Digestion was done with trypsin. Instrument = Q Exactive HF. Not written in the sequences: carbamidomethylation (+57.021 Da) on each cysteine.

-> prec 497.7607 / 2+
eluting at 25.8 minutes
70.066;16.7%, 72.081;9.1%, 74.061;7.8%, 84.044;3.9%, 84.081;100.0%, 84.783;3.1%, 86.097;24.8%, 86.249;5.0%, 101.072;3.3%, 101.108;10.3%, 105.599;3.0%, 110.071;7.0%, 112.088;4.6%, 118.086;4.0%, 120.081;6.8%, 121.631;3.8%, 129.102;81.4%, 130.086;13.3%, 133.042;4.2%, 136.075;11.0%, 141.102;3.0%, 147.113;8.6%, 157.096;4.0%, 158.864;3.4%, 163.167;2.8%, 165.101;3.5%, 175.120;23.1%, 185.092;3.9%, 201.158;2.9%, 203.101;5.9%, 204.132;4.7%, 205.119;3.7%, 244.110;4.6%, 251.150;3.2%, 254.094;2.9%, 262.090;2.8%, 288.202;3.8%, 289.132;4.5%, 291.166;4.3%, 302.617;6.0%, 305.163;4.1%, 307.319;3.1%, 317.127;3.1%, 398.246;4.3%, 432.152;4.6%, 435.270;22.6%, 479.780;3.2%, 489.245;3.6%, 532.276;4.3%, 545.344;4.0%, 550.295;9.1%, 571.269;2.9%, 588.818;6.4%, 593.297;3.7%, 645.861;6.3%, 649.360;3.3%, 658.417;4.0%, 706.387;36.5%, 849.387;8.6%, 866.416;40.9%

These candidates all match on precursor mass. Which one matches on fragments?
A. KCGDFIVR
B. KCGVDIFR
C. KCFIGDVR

Choose B, KCGVDIFR.

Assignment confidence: 0.99
Ions assigned:
72.081: imm V
84.081: imm K-NH3
86.097: imm L/I
101.108: a1
112.088: imm R-NH3
120.081: imm F
133.042: imm C(cam)
175.120: y1
289.132: b2
305.163: y2-NH3
317.127: int CGV
432.152: int CGVD
435.270: y3
489.245: prec-NH3 2+
550.295: y4
649.360: y5
706.387: y6
849.387: y7-NH3
866.416: y7